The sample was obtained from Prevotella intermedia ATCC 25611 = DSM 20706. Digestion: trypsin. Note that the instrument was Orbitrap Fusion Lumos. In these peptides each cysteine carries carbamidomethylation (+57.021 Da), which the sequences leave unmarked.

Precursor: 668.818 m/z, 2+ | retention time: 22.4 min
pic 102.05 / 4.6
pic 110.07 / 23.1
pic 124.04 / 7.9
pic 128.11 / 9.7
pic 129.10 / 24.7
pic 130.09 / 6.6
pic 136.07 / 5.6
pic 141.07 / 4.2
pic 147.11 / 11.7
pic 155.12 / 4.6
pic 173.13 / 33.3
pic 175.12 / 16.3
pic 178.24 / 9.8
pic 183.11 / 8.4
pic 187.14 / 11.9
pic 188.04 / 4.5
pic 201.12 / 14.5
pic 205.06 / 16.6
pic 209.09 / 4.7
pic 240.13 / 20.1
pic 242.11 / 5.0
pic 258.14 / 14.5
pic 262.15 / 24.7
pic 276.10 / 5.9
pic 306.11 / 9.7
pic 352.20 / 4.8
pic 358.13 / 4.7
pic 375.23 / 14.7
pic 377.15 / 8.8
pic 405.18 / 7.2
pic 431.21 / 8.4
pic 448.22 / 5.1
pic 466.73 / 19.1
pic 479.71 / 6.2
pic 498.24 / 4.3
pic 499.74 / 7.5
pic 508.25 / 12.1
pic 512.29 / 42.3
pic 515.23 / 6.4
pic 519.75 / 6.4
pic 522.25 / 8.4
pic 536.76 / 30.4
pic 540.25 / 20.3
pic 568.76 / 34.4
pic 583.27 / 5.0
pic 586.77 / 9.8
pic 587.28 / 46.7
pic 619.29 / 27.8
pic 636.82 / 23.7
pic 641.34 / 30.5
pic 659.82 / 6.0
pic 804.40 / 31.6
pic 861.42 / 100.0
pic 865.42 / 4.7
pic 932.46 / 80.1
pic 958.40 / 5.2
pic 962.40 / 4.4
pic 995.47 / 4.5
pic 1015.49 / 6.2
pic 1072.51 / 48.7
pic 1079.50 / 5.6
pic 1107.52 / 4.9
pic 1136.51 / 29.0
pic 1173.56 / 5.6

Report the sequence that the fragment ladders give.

Precursor (2+) at m/z 668.818: neutral mass 1335.621 Da.

y ions, from the C-terminus, starting at water plus a proton (19.018):
y1 175.12: +156.10 = R
y2 262.15: +87.03 = S
y3 375.23: +113.08 = L/I
y4 512.29: +137.06 = H
y5 641.34: +129.05 = E
y6 804.40: +163.06 = Y
y7 861.42: +57.02 = G
y8 932.46: +71.04 = A
y9 1079.50: +147.04 = M(+15.99)
y10 1136.51: +57.01 = G
What remains between the final y ion and the whole peptide (MH+)? 200.12 = a gap that fits L/I + S, or T + V (order open)

The b ions, taken from the N-terminus, build up from a proton (1.007):
b2 201.12: +200.11 = a gap that fits L/I + S, or T + V (order open)
b3 258.14: +57.02 = G
b4 405.18: +147.04 = M(+15.99)
b? 962.40: +557.22 = residues left unassigned
How far from the last b ion to MH+ minus water? 356.22 = residues left unassigned

The steps fix [200.11 Da]GM(+15.99)AGYEHLSR, where a mass stands for residues that they leave open. Mass does not tell L from I, so L stands for either.

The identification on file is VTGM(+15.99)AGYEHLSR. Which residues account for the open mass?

200.11: VT, 200.116 by calculation
Peptide mass: 1335.624 Da (calculated).

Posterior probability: 0.99
Marked peaks: y7 = 861.42; y8 = 932.46; y10-CH4SO = 1072.51; y11-CH4SO 2+ = 587.28; y4 = 512.29; y10 2+ = 568.76; a2 = 173.13; y6 = 804.40; y5 = 641.34; y10-CH4SO 2+ = 536.76; y10 = 1136.51; y11 2+ = 619.29; y2 = 262.15; prec-CH4SO 2+ = 636.82; imm(H) = 110.07; y9 2+ = 540.25; b3-H2O = 240.13; y8 2+ = 466.73; int GM(+15.99) = 205.06; y1 = 175.12; y3 = 375.23; b3 = 258.14; b2 = 201.12; y9-CH4SO 2+ = 508.25; int TGM(+15.99) = 306.11; int TGM(+15.99)A = 377.15; b2-H2O = 183.11; y7 2+ = 431.21; b4 = 405.18; b6-H2O = 515.23; y9-CH4SO = 1015.49; prec-H2O 2+ = 659.82; int GM(+15.99)A = 276.10; y11-CH4SO = 1173.56; imm(Y) = 136.07; y9 = 1079.50; imm(E) = 102.05; b9 = 962.40